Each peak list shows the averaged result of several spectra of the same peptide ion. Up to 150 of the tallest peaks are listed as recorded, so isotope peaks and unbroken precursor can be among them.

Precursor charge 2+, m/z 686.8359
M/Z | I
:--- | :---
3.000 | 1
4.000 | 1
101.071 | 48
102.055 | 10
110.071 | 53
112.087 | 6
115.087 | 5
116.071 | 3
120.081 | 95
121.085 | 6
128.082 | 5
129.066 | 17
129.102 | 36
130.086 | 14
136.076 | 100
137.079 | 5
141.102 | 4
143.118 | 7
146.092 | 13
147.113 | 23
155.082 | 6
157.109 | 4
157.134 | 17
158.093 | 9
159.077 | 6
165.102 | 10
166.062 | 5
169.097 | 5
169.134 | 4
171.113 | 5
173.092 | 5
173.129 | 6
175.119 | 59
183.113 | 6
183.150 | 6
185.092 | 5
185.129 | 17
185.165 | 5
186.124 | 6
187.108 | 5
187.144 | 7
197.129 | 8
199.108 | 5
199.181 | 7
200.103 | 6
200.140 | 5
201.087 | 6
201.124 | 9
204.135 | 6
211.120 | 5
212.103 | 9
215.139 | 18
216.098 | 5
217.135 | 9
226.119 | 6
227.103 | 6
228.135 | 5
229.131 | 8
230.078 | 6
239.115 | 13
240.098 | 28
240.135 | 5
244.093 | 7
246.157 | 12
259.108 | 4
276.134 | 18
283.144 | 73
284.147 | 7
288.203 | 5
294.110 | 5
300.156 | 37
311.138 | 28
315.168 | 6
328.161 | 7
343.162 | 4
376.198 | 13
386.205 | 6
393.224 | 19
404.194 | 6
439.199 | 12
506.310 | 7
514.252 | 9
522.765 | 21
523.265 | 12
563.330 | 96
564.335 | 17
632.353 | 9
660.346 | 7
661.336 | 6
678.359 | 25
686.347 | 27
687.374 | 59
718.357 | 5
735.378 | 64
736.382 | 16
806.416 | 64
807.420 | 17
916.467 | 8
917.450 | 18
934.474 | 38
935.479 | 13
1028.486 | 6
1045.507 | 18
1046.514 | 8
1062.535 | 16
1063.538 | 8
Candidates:
* YFQQAGN[+0.9840]GIFAR - near certain, 99%
Modifications: deamidation on N7
Elemental formula: C63H89N17O18
Monoisotopic mass: 1371.6571 Da
Matched intensity: 61%
Bond coverage: 10 of 11
Protein: Aspartate carbamoyltransferase catalytic subunit (pyrB, P0A786)
Taxon: Escherichia coli
Order not fixed by the main ion series: Y1-F2
Marked peaks: 175.119 = y1, 246.157 = y2, 393.224 = y3, 506.310 = y4, 563.330 = y5, 678.359 = y6, 735.378 = y7, 806.416 = y8, 934.474 = y9, 1062.535 = y10, 311.138 = b2, 439.199 = b3, 157.109 = y1-H2O, 158.093 = y1-NH3, 229.131 = y2-NH3, 376.198 = y3-NH3, 661.336 = y6-NH3, 718.357 = y7-NH3, 917.450 = y9-NH3, 1045.507 = y10-NH3, 283.144 = a2, 129.066 = int. AG, 143.118 = int. GI-CO, 171.113 = int. GI, 200.103 = int. QA, 230.078 = int. GN[+0.9840]G, 244.093 = int. AGN[+0.9840], 276.134 = int. FQ, 328.161 = int. QQA, 343.162 = int. GN[+0.9840]GI, 404.194 = int. FQQ, 101.071 = Imm-Q, 112.087 = Imm-R-NH3, 120.081 = Imm-F, 136.076 = Imm-Y, 121.085 = Imm-F iso1, 137.079 = Imm-Y iso1, 284.147 = a2 iso1, 564.335 = y5 iso1, 736.382 = y7 iso1, 807.420 = y8 iso1, 935.479 = y9 iso1, 1046.514 = y10-NH3 iso1, 1063.538 = y10 iso1

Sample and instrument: This sample is of Escherichia coli origin. Fragmentation technique: HCD.